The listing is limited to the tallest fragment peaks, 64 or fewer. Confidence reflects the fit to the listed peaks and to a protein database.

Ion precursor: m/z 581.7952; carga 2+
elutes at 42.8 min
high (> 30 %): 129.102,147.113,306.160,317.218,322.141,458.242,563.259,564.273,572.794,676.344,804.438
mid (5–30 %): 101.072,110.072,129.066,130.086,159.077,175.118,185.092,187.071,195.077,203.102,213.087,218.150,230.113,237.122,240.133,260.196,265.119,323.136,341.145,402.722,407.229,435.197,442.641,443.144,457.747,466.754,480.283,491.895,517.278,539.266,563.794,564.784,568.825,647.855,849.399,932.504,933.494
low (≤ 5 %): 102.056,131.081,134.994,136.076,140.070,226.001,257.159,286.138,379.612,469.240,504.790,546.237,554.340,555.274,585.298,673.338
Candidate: ETQKLQEMR
Estimated confidence: good
Theoretical neutral mass: 1161.5812 Da | Precursor mass error: -4.6 ppm | Explained intensity: 50% | From protein: Condensin complex subunit 1 (NCAPD2, Q15021) | Location: 453-461 | Taxon: Homo sapiens
Interpreted peaks:
175.118,y1
306.160,y2
435.197,y3
563.259,y4
676.344,y5
804.438,y6
402.722,y6²⁺
932.504,y7
466.754,y7²⁺
517.278,y8²⁺
546.237,y4-NH3
457.747,y7-H2O²⁺
458.242,y7-NH3²⁺
213.087,b2-H2O
341.145,b3-H2O
469.240,b4-H2O
102.056,a1
203.102,a2
572.794,p-H2O²⁺
230.113,TQ internal
257.159,QK internal
101.072,Q immonium

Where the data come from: The sample was prepared from Homo sapiens. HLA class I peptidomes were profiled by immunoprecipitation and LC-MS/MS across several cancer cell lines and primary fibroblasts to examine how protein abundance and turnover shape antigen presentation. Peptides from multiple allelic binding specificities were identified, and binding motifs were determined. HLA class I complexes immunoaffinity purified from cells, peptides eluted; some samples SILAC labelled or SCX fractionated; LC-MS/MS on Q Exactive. Sample details: strain: HCC1143; material: cells; extract: HLA class I bound peptides (immunoprecipitation); method: Q Exactive. Fragmentation = HCD.